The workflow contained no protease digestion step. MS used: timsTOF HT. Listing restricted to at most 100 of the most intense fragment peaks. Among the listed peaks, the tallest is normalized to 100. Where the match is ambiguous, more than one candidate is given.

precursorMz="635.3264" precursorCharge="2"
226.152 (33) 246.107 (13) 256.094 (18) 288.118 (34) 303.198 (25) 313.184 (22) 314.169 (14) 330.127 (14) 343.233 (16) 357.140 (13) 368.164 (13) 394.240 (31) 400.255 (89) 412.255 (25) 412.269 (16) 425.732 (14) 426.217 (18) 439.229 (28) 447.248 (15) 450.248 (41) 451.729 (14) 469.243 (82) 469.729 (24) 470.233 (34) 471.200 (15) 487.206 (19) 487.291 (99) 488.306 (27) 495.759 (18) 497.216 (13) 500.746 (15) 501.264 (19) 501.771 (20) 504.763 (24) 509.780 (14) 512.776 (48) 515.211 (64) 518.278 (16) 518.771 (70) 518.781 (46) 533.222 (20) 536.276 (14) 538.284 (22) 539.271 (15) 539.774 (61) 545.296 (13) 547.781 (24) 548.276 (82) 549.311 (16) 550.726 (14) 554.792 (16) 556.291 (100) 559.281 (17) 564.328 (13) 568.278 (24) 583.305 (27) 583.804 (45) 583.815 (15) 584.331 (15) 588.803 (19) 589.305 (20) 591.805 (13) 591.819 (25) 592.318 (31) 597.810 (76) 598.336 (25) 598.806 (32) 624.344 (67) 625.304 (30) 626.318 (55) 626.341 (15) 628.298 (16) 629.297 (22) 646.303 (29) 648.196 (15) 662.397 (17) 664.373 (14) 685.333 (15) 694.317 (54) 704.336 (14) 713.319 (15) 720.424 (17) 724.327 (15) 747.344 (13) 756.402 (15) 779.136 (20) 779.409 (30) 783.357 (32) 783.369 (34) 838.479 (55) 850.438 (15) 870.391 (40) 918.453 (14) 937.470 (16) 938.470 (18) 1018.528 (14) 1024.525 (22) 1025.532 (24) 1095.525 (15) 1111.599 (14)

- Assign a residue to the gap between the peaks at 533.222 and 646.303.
  Gap: 113.081 | Match: leucine or isoleucine (L/I) | Residue mass: 113.084

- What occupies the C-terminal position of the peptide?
  G, glycine.

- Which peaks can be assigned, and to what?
  303.20 y3, 400.26 y4, 487.29 y5, 624.34 y6, 838.48 y8, 1024.53 y10, 512.78 y10++, 556.29 y11++, 591.81 y12++, 246.11 b3, 533.22 b6, 646.30 b7, 783.37 b8, 870.39 b9, 1095.53 b11, 548.28 b11++, 597.81 b12++, 547.78 y11-NH3++, 583.31 y12-NH3++, 515.21 b6-H2O, 628.30 b7-H2O, 539.27 b11-H2O++, 588.80 b12-H2O++, 589.31 b12-NH3++, 626.32 prec-H2O++, 288.12 internal GET, 313.18 internal SPK, 412.26 internal SPKV, 439.23 internal TLHS, 450.25 internal HSPK, 1025.53 y10 iso1

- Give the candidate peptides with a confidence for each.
  SASGETLHSPKVG
Match probability: 99%
Also possible: nothing close

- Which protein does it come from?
  Alpha-2-HS-glycoprotein (Ahsg, P29699), residues 312 to 324.